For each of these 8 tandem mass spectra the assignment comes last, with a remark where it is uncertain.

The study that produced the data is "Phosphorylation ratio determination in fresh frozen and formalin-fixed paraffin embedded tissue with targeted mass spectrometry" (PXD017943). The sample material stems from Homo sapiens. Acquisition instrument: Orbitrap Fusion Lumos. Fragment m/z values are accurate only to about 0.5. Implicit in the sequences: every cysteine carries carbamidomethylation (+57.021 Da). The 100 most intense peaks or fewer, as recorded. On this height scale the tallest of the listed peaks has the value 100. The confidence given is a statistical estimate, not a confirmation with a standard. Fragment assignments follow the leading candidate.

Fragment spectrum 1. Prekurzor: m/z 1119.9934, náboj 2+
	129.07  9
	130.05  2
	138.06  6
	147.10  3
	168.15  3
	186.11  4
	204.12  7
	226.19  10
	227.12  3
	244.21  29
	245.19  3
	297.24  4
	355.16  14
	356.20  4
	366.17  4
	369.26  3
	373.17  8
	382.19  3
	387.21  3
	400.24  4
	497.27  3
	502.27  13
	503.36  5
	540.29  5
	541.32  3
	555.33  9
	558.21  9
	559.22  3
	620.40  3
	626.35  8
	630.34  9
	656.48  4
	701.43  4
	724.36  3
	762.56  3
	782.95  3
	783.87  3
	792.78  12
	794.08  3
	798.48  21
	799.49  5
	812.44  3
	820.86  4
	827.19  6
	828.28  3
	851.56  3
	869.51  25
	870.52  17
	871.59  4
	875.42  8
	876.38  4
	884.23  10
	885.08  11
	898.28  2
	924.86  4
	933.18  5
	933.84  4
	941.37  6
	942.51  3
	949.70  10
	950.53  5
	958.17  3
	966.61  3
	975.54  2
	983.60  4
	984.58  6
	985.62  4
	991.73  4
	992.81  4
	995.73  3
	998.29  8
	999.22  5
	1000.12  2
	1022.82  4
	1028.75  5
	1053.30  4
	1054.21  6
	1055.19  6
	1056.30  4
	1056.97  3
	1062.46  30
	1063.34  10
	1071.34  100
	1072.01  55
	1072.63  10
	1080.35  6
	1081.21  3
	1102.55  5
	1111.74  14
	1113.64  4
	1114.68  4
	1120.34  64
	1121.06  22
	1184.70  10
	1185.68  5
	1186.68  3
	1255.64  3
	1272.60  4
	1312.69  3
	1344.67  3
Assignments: 147.10 y1 +K; 244.21 y2 +P; 373.17 y3 +E; 502.27 y4 +E; 630.34 y5 +K; 701.43 y6 +A; 798.48 y7 +P; 869.51 y8 +A; 984.58 y9 +D; 1113.64 y10 +E; 1184.70 y11 +A; 1312.69 y12 +K; 792.78 y15 2+ +PSS; 1255.64 b12; 129.07 y1-H2O; 226.19 y2-H2O; 355.16 y3-H2O; 851.56 y8-H2O; 966.61 y9-H2O; 884.23 y17-H3PO4 2+; 558.21 b6-H3PO4; 1272.60 b13-H3PO4; 885.08 b18-H3PO4 2+; 949.70 b19-H3PO4 2+; 998.29 b20-H3PO4 2+ or b19 2+; 1071.34 parent-H3PO4 2+; 503.36 y4 13C; 559.22 b6-H3PO4 13C; 799.49 y7 13C; 870.52 y8 13C; 985.62 y9 13C; 1114.68 y10 13C; 1185.68 y11 13C
Call: ASTDNS[+79.9663]PSSKAEDAPAKEEPK
Conf.: 40%
Close rivals: ASTDNSPSS[+79.9663]KAEDAPAKEEPK, probability 30%; ASTDNSPS[+79.9663]SKAEDAPAKEEPK, probability 25%
The fragments leave the site open.
Precursor neutral mass: 2237.972 Da

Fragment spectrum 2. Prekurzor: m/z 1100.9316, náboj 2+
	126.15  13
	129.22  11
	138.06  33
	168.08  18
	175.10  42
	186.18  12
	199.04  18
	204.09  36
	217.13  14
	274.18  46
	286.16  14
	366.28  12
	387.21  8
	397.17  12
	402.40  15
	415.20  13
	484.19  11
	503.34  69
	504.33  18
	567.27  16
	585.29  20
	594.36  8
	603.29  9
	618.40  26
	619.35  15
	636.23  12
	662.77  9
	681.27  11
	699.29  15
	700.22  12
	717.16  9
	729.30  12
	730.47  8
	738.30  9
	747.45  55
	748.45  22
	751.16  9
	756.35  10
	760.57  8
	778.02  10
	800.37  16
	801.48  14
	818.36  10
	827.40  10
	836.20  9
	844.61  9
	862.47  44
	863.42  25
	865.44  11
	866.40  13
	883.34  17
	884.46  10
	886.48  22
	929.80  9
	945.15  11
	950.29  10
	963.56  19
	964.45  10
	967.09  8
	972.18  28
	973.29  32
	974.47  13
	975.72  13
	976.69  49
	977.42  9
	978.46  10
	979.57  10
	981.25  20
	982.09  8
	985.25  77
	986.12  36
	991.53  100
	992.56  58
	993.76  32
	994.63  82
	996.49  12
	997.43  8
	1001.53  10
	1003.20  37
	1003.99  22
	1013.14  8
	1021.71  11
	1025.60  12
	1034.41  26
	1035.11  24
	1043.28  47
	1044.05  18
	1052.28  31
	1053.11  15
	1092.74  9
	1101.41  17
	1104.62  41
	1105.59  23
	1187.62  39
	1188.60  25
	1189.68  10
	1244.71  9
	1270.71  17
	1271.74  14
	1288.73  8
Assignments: 175.10 y1 +R; 274.18 y2 +V; 402.40 y3 +K; 503.34 y4 +T; 618.40 y5 +D; 747.45 y6 +E; 862.47 y7 +D; 991.53 y8 +E; 1104.62 y9 +I; 217.13 b2 +ES; 1187.62 y10-H3PO4; 1288.73 y11-H3PO4; 199.04 b2-H2O; 286.16 b3-H2O; 415.20 b4-H2O; 603.29 b6-H3PO4; 818.36 b8-H3PO4; 1052.28 parent-H3PO4 2+; 504.33 y4 13C; 748.45 y6 13C; 863.42 y7 13C; 992.56 y8 13C; 1105.59 y9 13C; 1188.60 y10-H3PO4 13C
Call: ESSES[+79.9663]TNTT[+79.9663]IEDEDTKVR
Conf.: 25%
Close rivals: ESS[+79.9663]ESTNTT[+79.9663]IEDEDTKVR, probability 20%; ESSES[+79.9663]T[+79.9663]NTTIEDEDTKVR, probability 10%; ESSES[+79.9663]TNT[+79.9663]TIEDEDTKVR, probability 10%
The fragments leave the site open.
Precursor neutral mass: 2199.849 Da

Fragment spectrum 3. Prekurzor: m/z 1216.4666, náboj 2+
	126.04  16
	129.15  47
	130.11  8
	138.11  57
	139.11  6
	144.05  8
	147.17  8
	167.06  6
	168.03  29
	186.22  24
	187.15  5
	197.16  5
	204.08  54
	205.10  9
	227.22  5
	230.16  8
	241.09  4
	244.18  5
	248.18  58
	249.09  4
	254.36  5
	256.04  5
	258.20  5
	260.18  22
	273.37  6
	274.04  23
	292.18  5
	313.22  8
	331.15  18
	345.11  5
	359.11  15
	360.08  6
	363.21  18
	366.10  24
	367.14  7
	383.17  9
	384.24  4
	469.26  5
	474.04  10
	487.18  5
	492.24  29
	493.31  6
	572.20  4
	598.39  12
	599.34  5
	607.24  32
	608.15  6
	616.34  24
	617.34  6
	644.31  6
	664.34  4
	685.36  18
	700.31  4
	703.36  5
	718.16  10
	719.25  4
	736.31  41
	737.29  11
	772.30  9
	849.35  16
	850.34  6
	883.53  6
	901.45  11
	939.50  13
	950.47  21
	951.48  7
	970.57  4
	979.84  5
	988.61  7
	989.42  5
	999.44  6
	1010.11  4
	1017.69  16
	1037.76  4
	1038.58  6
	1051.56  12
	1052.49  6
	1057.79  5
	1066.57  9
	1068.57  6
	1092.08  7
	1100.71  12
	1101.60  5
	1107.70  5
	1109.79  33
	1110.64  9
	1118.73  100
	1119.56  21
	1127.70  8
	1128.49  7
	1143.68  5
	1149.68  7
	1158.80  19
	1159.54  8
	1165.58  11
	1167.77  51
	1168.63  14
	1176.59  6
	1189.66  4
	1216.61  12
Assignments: 147.17 y1 +K; 248.18 y2 +T; 363.21 y3 +D; 492.24 y4 +E; 607.24 y5 +D; 736.31 y6 +E; 849.35 y7 +I; 950.47 y8 +T; 1051.56 y9 +T; 1165.58 y10 +N; 260.18 b3 +SDG; 359.11 b4 +V; 487.18 b5 +K; 616.34 b6 +E; 703.36 b7 +S; 999.44 b9 +S[+79.9663]E; 129.15 y1-H2O; 230.16 y2-H2O; 345.11 y3-H2O; 1066.57 y19-H3PO4 2+; 469.26 b5-H2O; 598.39 b6-H2O; 685.36 b7-H2O; 772.30 b8-H3PO4; 901.45 b9-H3PO4; 331.15 a4; 1167.77 parent-H3PO4 2+; 493.31 y4 13C; 608.15 y5 13C; 617.34 b6 13C; 737.29 y6 13C; 850.34 y7 13C; 951.48 y8 13C; 1052.49 y9 13C
Call: SDGVKESS[+79.9663]ES[+79.9663]TNTTIEDEDTK
Conf.: 50%
Close rivals: SDGVKESS[+79.9663]EST[+79.9663]NTTIEDEDTK, probability 25%; SDGVKES[+79.9663]SES[+79.9663]TNTTIEDEDTK, probability 15%; SDGVKES[+79.9663]SEST[+79.9663]NTTIEDEDTK, probability 5%
The fragments leave the site open.
Precursor neutral mass: 2430.919 Da

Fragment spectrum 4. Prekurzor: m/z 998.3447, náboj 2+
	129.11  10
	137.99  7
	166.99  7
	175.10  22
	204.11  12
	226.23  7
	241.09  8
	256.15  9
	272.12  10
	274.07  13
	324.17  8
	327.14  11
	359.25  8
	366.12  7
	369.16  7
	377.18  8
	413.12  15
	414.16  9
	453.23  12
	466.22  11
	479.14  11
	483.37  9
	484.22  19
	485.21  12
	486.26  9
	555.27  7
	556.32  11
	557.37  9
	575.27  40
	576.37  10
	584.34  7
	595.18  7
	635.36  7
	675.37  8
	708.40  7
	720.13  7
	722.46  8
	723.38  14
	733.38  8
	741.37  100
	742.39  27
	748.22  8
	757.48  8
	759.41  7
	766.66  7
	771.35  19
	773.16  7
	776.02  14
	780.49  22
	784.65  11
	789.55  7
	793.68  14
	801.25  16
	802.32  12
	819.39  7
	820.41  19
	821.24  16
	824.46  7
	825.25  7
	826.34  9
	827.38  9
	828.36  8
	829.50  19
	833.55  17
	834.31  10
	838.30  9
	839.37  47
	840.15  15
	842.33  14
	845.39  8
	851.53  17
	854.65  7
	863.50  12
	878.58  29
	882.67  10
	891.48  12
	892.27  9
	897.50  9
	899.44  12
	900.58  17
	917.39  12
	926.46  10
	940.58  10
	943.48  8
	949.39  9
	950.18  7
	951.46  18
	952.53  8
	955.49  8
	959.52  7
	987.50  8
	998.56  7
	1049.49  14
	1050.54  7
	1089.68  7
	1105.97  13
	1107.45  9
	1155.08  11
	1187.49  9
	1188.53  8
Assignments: 175.10 y1 +R; 377.18 y3 +SD; 575.27 y5 +PT; 839.37 y7 +PS[+79.9663]; 1049.49 y9 +PI; 824.46 y14 2+; 272.12 y2-H2O; 359.25 y3-H2O; 741.37 y7-H3PO4; 951.46 y9-H3PO4; 466.22 b4-H3PO4; 595.18 b5-H3PO4; 949.39 parent-H3PO4 2+; 576.37 y5 13C; 1050.54 y9 13C
Call: T[+79.9663]S[+79.9663]SKESS[+79.9663]PIPS[+79.9663]PTSDR
Conf.: 20%
Close rivals: TS[+79.9663]SKES[+79.9663]S[+79.9663]PIPS[+79.9663]PTSDR, probability 15%; T[+79.9663]SS[+79.9663]KESS[+79.9663]PIPS[+79.9663]PTSDR, probability 15%; T[+79.9663]SSKES[+79.9663]S[+79.9663]PIPS[+79.9663]PTSDR, probability 15%
The fragments leave the site open.
Precursor neutral mass: 1994.675 Da

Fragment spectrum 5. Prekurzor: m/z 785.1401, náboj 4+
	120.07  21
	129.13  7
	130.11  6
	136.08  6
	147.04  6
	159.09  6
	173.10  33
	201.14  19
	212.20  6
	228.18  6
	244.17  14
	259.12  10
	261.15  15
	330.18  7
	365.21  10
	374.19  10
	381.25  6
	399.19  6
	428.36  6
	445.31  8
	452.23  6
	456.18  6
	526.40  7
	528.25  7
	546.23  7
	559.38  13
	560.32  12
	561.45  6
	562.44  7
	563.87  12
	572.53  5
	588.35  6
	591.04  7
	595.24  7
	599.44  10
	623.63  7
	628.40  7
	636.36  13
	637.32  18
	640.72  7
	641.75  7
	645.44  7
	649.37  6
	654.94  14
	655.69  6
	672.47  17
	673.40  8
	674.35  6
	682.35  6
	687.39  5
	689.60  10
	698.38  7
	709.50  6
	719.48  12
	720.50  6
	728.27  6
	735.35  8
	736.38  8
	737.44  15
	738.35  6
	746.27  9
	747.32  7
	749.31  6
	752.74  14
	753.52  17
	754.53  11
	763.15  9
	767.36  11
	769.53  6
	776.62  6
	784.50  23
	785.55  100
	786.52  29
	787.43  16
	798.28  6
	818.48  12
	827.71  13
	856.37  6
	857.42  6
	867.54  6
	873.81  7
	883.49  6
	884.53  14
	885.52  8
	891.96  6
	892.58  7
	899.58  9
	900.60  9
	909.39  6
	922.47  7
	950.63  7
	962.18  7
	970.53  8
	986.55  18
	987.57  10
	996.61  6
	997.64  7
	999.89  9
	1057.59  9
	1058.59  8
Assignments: no assignments
Call: unidentified
Precursor neutral mass: 3136.531 Da

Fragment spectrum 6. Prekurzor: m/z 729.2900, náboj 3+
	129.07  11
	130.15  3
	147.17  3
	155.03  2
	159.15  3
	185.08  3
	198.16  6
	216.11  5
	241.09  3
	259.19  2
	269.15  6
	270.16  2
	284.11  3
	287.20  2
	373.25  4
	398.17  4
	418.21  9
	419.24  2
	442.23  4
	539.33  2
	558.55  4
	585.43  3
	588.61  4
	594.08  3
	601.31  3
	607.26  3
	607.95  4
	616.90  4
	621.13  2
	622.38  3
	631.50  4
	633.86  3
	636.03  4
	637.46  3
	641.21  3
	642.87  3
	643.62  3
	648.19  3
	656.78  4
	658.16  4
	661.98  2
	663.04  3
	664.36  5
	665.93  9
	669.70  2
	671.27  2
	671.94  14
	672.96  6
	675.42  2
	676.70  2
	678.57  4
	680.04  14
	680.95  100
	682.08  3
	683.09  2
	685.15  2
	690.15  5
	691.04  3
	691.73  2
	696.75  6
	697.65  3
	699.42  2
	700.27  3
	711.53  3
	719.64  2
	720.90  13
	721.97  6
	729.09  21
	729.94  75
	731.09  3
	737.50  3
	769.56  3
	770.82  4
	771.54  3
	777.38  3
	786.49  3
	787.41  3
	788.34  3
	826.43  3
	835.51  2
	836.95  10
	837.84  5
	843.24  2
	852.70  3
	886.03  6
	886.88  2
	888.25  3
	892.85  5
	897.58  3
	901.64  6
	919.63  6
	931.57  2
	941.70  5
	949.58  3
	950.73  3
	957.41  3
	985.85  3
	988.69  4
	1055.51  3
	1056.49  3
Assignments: 147.17 y1 +K; 418.21 y4 +PSS; 699.42 y6 +NS[+79.9663]; 129.07 b2 +AG; 287.20 b4 +SA; 601.31 y6-H3PO4; 836.95 y16-H3PO4 2+; 419.24 y4 13C
Call: AGSAETESATKAS[+79.9663]TDNS[+79.9663]PSSK
Conf.: 55%
Close rivals: AGSAETESATKAST[+79.9663]DNS[+79.9663]PSSK, probability 40%
The fragments leave the site open.
Precursor neutral mass: 2184.848 Da

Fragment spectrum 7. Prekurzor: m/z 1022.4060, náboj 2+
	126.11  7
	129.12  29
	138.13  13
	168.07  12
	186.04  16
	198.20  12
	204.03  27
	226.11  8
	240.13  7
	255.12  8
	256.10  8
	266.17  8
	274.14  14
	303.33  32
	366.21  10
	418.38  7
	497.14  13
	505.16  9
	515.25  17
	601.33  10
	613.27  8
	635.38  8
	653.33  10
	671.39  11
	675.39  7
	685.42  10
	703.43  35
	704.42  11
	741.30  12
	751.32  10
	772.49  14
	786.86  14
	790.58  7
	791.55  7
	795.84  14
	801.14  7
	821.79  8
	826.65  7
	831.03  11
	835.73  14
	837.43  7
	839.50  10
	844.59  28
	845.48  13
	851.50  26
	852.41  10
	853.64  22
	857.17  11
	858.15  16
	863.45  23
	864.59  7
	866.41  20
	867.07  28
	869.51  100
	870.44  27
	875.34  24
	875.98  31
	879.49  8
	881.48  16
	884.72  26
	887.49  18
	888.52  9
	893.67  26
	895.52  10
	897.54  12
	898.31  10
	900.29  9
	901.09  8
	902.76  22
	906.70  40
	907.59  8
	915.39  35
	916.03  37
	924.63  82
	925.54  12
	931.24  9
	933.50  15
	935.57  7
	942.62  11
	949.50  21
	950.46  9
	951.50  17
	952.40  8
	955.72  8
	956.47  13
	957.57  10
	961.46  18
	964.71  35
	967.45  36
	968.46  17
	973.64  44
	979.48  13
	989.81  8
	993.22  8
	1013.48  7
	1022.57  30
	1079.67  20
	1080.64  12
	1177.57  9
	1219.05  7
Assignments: 303.33 y2 +RK; 418.38 y3 +D; 703.43 y6 +PTS; 870.44 y7 +S[+79.9663]; 967.45 y8 +P; 1177.57 y10 +PI; 613.27 b5; 129.12 y1-H2O; 685.42 y6-H2O; 772.49 y7-H3PO4; 869.51 y8-H3PO4; 1079.67 y10-H3PO4; 879.49 y15-H2O 2+; 515.25 b5-H3PO4; 866.41 b8-H3PO4; 979.48 b9-H3PO4; 949.50 y8-H2O or b16 2+; 973.64 parent-H3PO4 2+; 1013.48 parent-H2O 2+; 704.42 y6 13C; 968.46 y8 13C
Call: T[+79.9663]SSKESS[+79.9663]PIPS[+79.9663]PTSDRK
Conf.: 20%
Close rivals: TS[+79.9663]SKESS[+79.9663]PIPS[+79.9663]PTSDRK, probability 20%; TSSKES[+79.9663]S[+79.9663]PIPS[+79.9663]PTSDRK, probability 15%; TS[+79.9663]SKES[+79.9663]SPIPS[+79.9663]PTSDRK, probability 10%
The fragments leave the site open.
Precursor neutral mass: 2042.797 Da

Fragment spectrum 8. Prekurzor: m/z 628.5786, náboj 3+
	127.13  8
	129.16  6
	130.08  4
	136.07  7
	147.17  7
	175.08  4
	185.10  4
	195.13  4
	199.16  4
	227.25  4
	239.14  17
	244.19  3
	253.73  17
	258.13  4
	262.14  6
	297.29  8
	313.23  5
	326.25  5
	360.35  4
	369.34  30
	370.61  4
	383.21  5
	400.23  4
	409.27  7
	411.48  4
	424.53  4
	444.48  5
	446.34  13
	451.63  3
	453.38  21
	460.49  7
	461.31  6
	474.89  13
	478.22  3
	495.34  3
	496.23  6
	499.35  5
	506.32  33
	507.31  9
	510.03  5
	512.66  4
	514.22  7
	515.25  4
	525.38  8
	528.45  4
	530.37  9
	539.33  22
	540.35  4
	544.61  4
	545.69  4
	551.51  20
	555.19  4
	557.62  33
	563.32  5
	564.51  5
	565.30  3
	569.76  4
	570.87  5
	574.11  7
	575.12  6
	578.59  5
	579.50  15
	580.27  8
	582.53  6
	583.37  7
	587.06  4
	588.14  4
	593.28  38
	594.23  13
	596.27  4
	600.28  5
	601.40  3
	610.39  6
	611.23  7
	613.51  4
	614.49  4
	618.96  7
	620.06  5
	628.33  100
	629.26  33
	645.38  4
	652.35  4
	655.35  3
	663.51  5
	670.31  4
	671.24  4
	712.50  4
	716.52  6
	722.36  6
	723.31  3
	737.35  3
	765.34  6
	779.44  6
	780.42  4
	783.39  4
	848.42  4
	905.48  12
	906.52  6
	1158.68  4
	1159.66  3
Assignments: 175.08 y1 +R; 262.14 y2 +S; 409.27 y3 +F; 506.32 y4 +P; 253.73 y4 2+; 593.28 y5 +S; 722.36 y6 +E; 779.44 y7 +G; 239.14 b2 +TH; 326.25 b3 +S; 514.22 b5 +TS; 244.19 y2-H2O; 453.38 y9-H3PO4 2+; 496.23 b5-H2O; 670.31 b7-H3PO4; 783.39 b8-H3PO4; 596.27 parent-H3PO4 3+; 507.31 y4 13C; 594.23 y5 13C; 723.31 y6 13C; 780.42 y7 13C
Call: THSTSSS[+79.9663]LGS[+79.9663]GESPFSR
Conf.: 45%
Close rivals: THSTSS[+79.9663]SLGS[+79.9663]GESPFSR, probability 25%; THST[+79.9663]SSSLGS[+79.9663]GESPFSR, probability 10%; THSTS[+79.9663]SSLGS[+79.9663]GESPFSR, probability 5%
The fragments leave the site open.
Precursor neutral mass: 1882.714 Da